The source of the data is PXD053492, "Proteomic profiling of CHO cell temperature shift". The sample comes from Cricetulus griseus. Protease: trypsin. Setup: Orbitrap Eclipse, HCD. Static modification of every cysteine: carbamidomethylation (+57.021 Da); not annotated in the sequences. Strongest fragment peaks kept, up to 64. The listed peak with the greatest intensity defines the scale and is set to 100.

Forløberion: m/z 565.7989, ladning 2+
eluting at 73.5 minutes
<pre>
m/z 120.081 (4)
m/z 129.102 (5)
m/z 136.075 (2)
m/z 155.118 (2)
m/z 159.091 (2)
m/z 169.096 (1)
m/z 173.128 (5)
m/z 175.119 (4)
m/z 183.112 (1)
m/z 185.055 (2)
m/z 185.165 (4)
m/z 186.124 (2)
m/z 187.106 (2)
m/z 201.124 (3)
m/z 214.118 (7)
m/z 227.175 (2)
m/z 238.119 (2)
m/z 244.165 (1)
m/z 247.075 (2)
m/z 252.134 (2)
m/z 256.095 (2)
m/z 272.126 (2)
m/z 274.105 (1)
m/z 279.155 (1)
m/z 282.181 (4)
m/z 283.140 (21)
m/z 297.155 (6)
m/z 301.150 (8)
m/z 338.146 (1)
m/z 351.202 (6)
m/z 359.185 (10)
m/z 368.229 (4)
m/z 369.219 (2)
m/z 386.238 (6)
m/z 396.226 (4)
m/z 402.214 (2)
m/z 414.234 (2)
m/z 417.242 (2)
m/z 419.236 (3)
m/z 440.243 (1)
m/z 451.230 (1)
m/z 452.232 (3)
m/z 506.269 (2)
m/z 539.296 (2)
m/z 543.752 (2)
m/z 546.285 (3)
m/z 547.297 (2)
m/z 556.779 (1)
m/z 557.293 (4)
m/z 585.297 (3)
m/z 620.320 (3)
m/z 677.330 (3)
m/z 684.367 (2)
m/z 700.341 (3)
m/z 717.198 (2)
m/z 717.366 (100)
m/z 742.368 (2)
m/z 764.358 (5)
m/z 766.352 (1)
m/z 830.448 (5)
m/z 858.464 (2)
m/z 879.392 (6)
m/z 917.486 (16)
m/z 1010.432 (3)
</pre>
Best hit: GGVSIPNSPFR - very high, 99%
Modified residues: none
Formula: C50H79N15O15
Calculated mass: 1129.5880 Da
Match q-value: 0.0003
Peptide ends: one end was not made by the enzyme
Order not fixed by the main ion series: G1-V3, P9-F10
Peaks accounted for:
120.081,Imm-F
169.096,internal VS-H2O
173.128,internal SI-CO
175.119,y1
183.112,internal SI-H2O
186.124,a3
187.106,internal VS
201.124,internal SI
214.118,b3
283.140,b4-H2O
301.150,b4
359.185,y6²⁺
386.238,a5
396.226,b5-H2O
402.214,y3-NH3
414.234,b5
419.236,y3
506.269,y4
557.293,p-NH3²⁺
620.320,y5
700.341,y6-NH3
717.366,y6
830.448,y7
917.486,y8